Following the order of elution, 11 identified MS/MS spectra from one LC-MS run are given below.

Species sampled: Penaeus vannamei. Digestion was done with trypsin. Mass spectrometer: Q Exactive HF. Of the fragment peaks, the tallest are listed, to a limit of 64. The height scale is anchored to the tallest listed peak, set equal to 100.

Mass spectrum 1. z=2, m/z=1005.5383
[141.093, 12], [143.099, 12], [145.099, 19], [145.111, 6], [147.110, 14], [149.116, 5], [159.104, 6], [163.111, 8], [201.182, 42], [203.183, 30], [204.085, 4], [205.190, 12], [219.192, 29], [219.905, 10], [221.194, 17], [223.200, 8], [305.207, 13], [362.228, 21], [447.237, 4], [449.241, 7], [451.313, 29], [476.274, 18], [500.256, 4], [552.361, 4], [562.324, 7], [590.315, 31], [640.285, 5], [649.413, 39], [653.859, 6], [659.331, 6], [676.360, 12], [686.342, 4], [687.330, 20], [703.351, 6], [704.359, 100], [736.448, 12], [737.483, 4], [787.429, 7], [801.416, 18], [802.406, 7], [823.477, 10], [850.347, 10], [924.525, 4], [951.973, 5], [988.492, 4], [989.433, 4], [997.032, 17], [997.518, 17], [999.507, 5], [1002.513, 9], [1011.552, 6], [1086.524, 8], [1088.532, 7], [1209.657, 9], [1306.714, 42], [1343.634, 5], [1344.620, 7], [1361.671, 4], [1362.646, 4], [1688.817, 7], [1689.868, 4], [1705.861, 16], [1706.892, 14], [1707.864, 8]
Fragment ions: 451.313: y_1+ +K[iTRAQ8plex]; 552.361: y_2+ +T; 649.413: y_3+ +P; 736.448: y_4+ +S; 823.477: y_5+ +S; 924.525: y_6+ +T; 1011.552: y_7+ +S; 1209.657: y_9+ +PT; 1306.714: y_10+ +P; 653.859: y_10++; 362.228: b_1+ +[iTRAQ8plex]-G; 476.274: b_2+ +N; 590.315: b_3+ +N; 704.359: b_4+ +N; 801.416: b_5+ +P; 999.507: b_7+ +PT; 1086.524: b_8+ +S; 1361.671: b_11+ +TSS; 686.342: b_4-H2O+; 687.330: b_4-NH3+; 1343.634: b_11-H2O+; 1344.620: b_11-NH3+; 562.324: a_3+; 676.360: a_4+; 997.032: p-NH3++
Putative IDs:
* [iTRAQ8plex]-GNNNPPTSTSSPTK[iTRAQ8plex] (99%)

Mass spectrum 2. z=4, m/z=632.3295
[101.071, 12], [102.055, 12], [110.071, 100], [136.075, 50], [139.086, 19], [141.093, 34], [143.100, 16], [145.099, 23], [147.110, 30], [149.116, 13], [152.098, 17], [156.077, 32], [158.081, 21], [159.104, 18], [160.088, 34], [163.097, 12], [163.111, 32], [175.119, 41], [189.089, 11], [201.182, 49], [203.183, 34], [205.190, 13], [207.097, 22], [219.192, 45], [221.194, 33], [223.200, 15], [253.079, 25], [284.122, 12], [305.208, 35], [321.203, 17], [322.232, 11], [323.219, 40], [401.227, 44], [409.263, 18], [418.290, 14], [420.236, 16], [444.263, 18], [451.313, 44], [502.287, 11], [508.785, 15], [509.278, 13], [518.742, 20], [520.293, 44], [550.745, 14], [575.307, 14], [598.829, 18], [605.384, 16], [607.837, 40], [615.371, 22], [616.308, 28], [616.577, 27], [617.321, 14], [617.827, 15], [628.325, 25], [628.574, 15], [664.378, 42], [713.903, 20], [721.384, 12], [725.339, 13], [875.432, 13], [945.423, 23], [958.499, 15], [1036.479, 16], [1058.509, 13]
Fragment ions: 175.119: y_1+ +R; 550.745: y_10++; 444.263: b_5++; 508.785: b_6++ +E; 607.837: b_8++ +PT; 664.378: b_9++ +L; 713.903: b_10++ +V; 616.308: y_6-CH4SO+; 1036.479: y_10-CH4SO+; 518.742: y_10-CH4SO++; 598.829: b_8-H2O++; 102.055: imm E; 110.071: imm H
Putative IDs:
* [iTRAQ8plex]-TLRPDEPTLVPGEHM[Oxidation]EGTAR (90%)

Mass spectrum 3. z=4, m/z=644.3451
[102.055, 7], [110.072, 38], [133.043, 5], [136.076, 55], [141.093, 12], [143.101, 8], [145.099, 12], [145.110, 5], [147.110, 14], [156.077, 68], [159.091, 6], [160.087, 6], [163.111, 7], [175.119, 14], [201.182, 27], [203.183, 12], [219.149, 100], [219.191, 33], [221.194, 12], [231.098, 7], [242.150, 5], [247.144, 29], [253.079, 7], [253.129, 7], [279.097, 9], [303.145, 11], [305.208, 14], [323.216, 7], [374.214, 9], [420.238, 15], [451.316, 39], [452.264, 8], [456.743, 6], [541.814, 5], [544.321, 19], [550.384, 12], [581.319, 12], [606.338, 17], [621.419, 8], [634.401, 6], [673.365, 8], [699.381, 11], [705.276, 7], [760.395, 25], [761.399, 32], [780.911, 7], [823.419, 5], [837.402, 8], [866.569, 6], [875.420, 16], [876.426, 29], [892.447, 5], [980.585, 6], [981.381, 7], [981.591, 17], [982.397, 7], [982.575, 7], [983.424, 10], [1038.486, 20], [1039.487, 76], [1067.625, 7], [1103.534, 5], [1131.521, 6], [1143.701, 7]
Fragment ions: 451.316: y_1+ +K[iTRAQ8plex]; 420.238: b_1+ +[iTRAQ8plex]-D; 541.814: b_4++ +TEK[iTRAQ8plex]; 606.338: b_5++ +E; 699.381: b_6++ +W; 780.911: b_7++ +Y; 102.055: imm E; 136.076: imm Y; 159.091: imm W
Putative IDs:
* [iTRAQ8plex]-DTEK[iTRAQ8plex]EWYYQGTNK[iTRAQ8plex] (99%)

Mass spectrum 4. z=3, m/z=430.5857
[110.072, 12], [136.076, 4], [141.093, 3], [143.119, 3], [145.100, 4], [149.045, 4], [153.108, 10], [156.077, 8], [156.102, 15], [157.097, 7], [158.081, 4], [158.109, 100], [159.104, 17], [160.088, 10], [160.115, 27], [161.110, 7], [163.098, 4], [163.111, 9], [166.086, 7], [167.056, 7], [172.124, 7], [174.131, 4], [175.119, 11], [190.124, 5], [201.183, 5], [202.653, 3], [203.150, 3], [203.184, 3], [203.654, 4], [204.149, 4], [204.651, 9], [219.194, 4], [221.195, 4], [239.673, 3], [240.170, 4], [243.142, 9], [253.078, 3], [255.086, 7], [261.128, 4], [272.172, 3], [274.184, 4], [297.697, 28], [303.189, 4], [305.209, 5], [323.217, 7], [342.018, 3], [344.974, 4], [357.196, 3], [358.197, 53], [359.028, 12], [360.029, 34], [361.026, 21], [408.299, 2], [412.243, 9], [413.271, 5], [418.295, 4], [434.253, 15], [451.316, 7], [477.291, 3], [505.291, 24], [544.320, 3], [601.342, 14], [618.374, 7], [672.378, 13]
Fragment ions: 175.119: y_1+ +R; 544.320: y_4+ +LQQ; 601.342: y_5+ +G; 672.378: y_6+ +A; 434.253: b_1+ +[iTRAQ8plex]-E; 505.291: b_2+ +A; 618.374: b_3+ +L; 477.291: a_2+
Putative IDs:
* [iTRAQ8plex]-EALAGLQQR (90%)

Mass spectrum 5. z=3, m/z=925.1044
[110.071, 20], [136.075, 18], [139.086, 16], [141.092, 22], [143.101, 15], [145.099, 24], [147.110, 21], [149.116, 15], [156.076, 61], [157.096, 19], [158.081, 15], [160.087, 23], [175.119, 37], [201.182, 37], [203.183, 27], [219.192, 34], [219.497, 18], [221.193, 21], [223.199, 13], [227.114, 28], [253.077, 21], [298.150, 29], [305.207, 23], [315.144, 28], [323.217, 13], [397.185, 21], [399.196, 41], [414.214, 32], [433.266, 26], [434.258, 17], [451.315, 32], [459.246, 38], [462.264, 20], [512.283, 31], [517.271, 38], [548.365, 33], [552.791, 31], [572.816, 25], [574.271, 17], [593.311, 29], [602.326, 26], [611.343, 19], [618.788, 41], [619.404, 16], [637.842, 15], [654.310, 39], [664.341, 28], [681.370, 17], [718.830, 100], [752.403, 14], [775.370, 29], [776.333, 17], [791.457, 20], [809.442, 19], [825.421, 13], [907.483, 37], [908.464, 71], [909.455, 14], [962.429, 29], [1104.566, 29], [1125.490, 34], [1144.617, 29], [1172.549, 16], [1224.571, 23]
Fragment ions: 175.119: y_1+ +R; 459.246: y_3+ +HF; 574.271: y_4+ +D; 776.333: y_6+ +SD; 962.429: y_8+ +SV; 1125.490: y_9+ +Y; 1224.571: y_10+ +V; 618.788: b_9++; 654.310: b_10++ +A; 718.830: b_11++ +E; 775.370: b_12++ +I; 110.071: imm H; 136.075: imm Y
Putative IDs:
* [iTRAQ8plex]-ARDDDSGTNAEIVYSVSDDHFR (90%)

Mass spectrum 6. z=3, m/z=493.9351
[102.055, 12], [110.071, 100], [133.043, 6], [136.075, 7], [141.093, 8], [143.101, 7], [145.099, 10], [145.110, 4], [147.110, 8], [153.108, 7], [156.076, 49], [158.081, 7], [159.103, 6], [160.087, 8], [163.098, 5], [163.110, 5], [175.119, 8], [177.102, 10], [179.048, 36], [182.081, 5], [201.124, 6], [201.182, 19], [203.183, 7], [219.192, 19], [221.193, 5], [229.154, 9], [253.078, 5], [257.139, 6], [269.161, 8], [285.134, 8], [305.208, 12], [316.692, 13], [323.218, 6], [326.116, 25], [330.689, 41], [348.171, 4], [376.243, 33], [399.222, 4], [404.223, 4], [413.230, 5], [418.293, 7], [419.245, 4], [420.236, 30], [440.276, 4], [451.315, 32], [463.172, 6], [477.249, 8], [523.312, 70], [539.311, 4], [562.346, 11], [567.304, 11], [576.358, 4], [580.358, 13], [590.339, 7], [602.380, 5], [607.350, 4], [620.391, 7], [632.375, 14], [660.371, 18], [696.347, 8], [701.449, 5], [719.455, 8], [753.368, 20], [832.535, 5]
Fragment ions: 451.315: y_1+ +K[iTRAQ8plex]; 580.358: y_2+ +E; 420.236: b_1+ +[iTRAQ8plex]-D; 567.304: b_2+ +F; 696.347: b_3+ +E; 753.368: b_4+ +G; 562.346: y_2-H2O+; 539.311: a_2+; 102.055: imm E
Putative IDs:
* [iTRAQ8plex]-DFEGFEK[iTRAQ8plex] (98%)

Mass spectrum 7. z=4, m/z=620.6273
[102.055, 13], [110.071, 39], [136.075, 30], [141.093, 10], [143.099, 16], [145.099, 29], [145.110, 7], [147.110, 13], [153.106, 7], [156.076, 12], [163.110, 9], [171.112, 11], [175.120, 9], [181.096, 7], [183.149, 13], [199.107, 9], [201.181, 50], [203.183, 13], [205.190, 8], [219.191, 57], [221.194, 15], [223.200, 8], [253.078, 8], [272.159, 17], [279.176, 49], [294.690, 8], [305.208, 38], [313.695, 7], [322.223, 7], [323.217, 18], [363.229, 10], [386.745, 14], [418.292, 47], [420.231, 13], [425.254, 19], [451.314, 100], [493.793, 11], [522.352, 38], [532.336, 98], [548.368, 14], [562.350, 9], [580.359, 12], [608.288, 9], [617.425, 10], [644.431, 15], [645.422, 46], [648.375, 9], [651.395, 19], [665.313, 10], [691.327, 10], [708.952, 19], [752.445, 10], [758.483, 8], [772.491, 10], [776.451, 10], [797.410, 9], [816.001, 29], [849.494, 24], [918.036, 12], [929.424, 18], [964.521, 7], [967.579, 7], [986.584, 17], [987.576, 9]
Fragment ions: 451.314: y_1+ +K[iTRAQ8plex]; 522.352: y_2+ +A; 651.395: y_3+ +E; 752.445: y_4+ +T; 849.494: y_5+ +P; 425.254: y_5++; 964.521: y_6+ +D; 918.036: y_11++; 418.292: b_1+ +[iTRAQ8plex]-L; 532.336: b_2+ +N; 645.422: b_3+ +I; 644.431: b_6++ +PIK[iTRAQ8plex]; 708.952: b_7++ +E; 758.483: b_8++ +V; 816.001: b_9++ +D; 617.425: a_3+; 171.112: int PT-CO; 181.096: int PT-H2O; 199.107: int PT; 562.350: int K[iTRAQ8plex]E; 986.584: int PIK[iTRAQ8plex]EVD; 102.055: imm E
Putative IDs:
* [iTRAQ8plex]-LNIPIK[iTRAQ8plex]EVDPTEAK[iTRAQ8plex] (99%)

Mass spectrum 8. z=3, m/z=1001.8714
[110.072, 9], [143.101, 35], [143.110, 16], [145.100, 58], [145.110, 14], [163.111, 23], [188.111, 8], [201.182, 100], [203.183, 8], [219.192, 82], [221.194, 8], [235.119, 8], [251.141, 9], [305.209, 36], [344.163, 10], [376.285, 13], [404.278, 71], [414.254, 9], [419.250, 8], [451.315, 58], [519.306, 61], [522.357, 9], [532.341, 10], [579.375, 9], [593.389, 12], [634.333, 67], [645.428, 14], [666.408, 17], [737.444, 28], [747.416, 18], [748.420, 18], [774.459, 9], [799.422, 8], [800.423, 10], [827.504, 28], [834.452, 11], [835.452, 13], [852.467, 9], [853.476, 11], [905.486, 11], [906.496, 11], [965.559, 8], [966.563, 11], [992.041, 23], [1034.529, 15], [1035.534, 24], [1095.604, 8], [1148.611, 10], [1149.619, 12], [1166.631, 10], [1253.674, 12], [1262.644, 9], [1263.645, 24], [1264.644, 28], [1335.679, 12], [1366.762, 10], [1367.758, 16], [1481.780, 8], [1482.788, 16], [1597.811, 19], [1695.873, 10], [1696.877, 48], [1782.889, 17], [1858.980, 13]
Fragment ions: 451.315: y_1+ +K[iTRAQ8plex]; 522.357: y_2+ +A; 593.389: y_3+ +A; 827.504: y_5+ +PH; 414.254: y_5++; 419.250: b_1+ +[iTRAQ8plex]-N; 532.341: b_2+ +L; 645.428: b_3+ +I; 774.459: b_4+ +E; 110.072: imm H; 305.209: intact tag
Putative IDs:
* [iTRAQ8plex]-NLIEGQSDAGGLDIGSVM[Oxidation]VPHAAK[iTRAQ8plex] (90%)

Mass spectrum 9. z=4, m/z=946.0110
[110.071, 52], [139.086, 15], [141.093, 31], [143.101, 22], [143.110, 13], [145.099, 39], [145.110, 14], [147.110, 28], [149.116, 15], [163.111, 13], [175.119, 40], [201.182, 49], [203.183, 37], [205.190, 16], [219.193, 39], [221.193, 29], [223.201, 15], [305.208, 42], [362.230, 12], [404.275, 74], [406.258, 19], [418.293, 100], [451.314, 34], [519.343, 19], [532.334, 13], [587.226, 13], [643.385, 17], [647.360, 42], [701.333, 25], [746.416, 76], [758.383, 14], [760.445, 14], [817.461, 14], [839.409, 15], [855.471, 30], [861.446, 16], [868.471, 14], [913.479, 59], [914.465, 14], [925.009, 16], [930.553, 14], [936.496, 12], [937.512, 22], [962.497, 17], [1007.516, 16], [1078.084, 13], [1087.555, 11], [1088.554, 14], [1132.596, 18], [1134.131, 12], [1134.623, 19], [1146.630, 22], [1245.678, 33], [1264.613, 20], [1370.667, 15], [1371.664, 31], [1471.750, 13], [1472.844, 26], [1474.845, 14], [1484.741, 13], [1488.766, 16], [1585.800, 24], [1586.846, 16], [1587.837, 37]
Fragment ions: 175.119: y_1+ +R; 643.385: y_5+; 855.471: y_7+ +PD; 1134.131: y_18++; 1007.516: b_7+; 1264.613: b_9+ +EQ; 701.333: b_10++ +H; 110.071: imm H; 1134.623: y_18++ iso1
Putative IDs:
* [iTRAQ8plex]-C[Carbamidomethyl]GASLVDEQHLITGAHC[Carbamidomethyl]VAGLK[iTRAQ8plex]PDQIQVR (90%)

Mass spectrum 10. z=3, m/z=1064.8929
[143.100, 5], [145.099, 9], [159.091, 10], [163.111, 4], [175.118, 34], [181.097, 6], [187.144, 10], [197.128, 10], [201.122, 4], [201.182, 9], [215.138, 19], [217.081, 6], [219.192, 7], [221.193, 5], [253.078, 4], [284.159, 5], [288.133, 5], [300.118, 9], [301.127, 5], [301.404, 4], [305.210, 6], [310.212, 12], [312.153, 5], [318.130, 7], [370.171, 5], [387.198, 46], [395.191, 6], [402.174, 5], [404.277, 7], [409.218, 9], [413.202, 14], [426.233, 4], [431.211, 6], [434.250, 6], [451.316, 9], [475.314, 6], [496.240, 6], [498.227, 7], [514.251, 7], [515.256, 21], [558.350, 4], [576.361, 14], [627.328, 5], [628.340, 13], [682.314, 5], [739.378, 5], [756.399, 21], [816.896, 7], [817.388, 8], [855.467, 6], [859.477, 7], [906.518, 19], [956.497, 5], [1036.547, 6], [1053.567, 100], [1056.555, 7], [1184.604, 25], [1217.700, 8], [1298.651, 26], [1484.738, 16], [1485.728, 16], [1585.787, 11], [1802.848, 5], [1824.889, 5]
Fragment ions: 451.316: y_1+ +K[iTRAQ8plex]; 906.518: y_6+; 1217.700: y_9+ +PTI; 404.277: b_1+ +[iTRAQ8plex]-V; 475.314: b_2+ +A; 576.361: b_3+ +T; 859.477: b_6+ +PAD; 558.350: b_3-H2O+; 159.091: imm W; 305.210: intact tag
Putative IDs:
* [iTRAQ8plex]-VATPADWQAGGNC[Carbamidomethyl]MVLPTIPSAEAK[iTRAQ8plex] (90%)

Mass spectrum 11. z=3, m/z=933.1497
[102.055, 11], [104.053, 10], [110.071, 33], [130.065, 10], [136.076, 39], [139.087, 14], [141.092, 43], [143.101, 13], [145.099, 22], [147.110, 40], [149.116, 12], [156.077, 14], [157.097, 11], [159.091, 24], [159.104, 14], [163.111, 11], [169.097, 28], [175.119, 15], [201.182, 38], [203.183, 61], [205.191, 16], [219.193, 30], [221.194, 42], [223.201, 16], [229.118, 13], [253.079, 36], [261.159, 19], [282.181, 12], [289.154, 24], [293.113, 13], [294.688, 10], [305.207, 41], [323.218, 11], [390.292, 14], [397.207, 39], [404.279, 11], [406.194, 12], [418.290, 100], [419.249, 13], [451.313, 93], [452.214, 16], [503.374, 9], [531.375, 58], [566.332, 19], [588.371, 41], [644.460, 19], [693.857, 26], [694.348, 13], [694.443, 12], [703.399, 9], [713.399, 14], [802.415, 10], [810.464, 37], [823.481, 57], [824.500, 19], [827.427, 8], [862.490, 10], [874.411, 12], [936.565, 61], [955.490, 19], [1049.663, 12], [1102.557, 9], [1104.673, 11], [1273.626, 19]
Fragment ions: 451.313: y_1+ +K[iTRAQ8plex]; 810.464: y_4+ +PFD; 419.249: b_1+ +[iTRAQ8plex]-N; 566.332: b_2+ +F; 713.399: b_3+ +F; 827.427: b_4+ +N; 955.490: b_5+ +Q; 1102.557: b_6+ +F; 1273.626: b_8+ +GN; 102.055: imm E; 104.053: imm M
Putative IDs:
* [iTRAQ8plex]-NFFNQFGNIIEVEMPFDK[iTRAQ8plex] (99%)